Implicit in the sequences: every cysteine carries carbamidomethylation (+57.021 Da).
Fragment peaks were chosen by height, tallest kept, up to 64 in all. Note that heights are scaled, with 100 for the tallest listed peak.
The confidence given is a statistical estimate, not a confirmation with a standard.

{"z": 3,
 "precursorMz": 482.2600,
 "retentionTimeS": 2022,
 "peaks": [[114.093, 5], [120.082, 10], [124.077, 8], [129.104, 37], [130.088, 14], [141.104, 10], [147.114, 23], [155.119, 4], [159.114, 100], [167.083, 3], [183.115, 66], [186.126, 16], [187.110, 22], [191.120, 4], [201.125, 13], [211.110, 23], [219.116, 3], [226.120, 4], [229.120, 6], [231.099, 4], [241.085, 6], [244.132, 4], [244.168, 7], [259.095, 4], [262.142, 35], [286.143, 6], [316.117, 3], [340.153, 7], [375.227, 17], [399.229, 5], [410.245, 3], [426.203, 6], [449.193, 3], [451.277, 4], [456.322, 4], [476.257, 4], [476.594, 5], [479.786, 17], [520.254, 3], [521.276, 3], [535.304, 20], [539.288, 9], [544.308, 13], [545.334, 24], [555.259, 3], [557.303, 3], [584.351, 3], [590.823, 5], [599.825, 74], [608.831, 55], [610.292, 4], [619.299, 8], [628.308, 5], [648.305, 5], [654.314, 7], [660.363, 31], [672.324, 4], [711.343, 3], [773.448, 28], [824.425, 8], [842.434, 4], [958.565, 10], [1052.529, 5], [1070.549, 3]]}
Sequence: [Acetyl]-SVEEGKIDGIIDK, 0.99
Chemical formula: C62H105N15O24; Error: +8.6 ppm; Matched intensity: 62%; Bond coverage: 10 of 12; From protein: Synapse-associated protein 1 (SYAP1, Q96A49); Location: 86-98; Order not fixed by the main ion series: S1-V2, G9-I10
Marked peaks:
ion	m/z
y1	147.114
y2	262.142
y3	375.227
y5	545.334
y6	660.363
y7	773.448
y8²⁺	451.277
y9	958.565
y9²⁺	479.786
y10²⁺	544.308
y11²⁺	608.831
b2	229.120
b6	672.324
b10	1070.549
y1-H2O	129.104
y1-NH3	130.088
y2-H2O	244.132
y10-H2O²⁺	535.304
y11-H2O²⁺	599.825
b2-H2O	211.110
b3-H2O	340.153
b6-H2O	654.314
b10-H2O	1052.529
a2	201.125
precursor-H2O³⁺	476.257
internal-GK	186.126
internal-EE-CO	231.099
internal-EE-H2O	241.085
internal-EE	259.095
internal-IDG	286.143
internal-EEG	316.117
internal-IDGI	399.229
precursor-H2O³⁺ iso1	476.594

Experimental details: The analysed material came from Homo sapiens. Protease: trypsin. How were the ions fragmented? By HCD.